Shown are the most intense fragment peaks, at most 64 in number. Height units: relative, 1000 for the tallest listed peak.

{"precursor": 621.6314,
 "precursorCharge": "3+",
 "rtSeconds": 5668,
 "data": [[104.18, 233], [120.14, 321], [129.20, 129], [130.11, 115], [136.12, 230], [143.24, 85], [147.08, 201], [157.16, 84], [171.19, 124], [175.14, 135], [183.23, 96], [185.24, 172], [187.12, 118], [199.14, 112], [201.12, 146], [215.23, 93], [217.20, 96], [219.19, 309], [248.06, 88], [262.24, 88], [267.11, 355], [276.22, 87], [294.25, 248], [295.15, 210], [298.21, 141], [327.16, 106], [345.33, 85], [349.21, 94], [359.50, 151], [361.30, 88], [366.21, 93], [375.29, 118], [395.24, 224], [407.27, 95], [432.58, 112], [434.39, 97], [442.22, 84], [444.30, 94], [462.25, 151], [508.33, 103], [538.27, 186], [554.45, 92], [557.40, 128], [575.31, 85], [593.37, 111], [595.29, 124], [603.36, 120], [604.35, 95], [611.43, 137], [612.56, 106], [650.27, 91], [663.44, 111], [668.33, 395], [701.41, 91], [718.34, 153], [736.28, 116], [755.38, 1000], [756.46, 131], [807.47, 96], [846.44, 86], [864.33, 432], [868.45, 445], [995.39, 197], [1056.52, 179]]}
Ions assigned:
| m/z | ion |
|---|---|
| 755.38 | y_7 |
| 868.45 | y_8 |
| 864.33 | b_9 |
| 668.33 | y_6 |
| 267.11 | a_2 |
| 120.14 | imm F |
| 294.25 | y_2 |
| 104.18 | imm M |
| 147.08 | y_1 |
| 995.39 | b_10 |
| 538.27 | b_5 |
| 1056.52 | y_10 |
| 611.43 | y_5 |
| 756.46 | y_7 M+1 |
| 736.28 | b_7 |
| 432.58 | b_9^2 |
| 663.44 | y_13^2 |
| 593.37 | y_5-H2O |
| 407.27 | y_3 |
| 366.21 | b_3 |
Suggested sequence: YMAGDPTAGMLSGGFLFK
Est. probability: 99%
Modifications: none
Precursor mass error: -1.0 ppm
Explained intensity: 49%
Bonds covered: 12 of 17
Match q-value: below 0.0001

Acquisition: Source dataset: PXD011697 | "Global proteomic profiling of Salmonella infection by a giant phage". The material is from Salmonella phage SPN3US. Sample details: material: cells; medium: M9CA medium with glucose. Enzyme used for proteolysis: trypsin. Instrument = Orbitrap Fusion Lumos. Fragment masses are of low resolution, good to about 0.5 m/z.